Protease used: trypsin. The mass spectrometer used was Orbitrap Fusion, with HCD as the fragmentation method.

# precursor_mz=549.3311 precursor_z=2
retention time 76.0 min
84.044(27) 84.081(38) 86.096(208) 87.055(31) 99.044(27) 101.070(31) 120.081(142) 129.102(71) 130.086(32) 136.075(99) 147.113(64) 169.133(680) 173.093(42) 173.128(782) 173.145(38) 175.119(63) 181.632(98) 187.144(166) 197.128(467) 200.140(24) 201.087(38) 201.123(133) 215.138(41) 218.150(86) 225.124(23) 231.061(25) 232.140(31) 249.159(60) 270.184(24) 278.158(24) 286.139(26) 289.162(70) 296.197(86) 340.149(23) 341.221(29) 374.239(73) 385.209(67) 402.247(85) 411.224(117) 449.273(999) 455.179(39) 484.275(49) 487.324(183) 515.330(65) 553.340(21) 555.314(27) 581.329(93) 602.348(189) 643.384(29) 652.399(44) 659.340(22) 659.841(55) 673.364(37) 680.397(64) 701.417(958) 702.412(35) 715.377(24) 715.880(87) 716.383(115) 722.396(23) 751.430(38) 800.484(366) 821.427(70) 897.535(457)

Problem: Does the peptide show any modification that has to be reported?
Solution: No modification to report.

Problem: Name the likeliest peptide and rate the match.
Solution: SIPVVDLGVAK
Assignment confidence: high

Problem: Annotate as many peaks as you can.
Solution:
y1 147.113
y2 218.150
y4 374.239
y5 487.324
y6 602.348
y7 701.417
y8 800.484
y9 897.535
y9++ 449.273
b2 201.123
y1-H2O 129.102
y1-NH3 130.086
y2-H2O 200.140
a2 173.128
a3 270.184
internal-PV-CO 169.133
internal-PV 197.128
internal-DLG 286.139
internal-PVV 296.197
internal-LGVA 341.221
internal-VDLG 385.209
internal-PVVD 411.224
internal-PVVDLG 581.329
imm. K-NH3 84.081
imm. L/I 86.096

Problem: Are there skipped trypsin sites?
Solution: None present.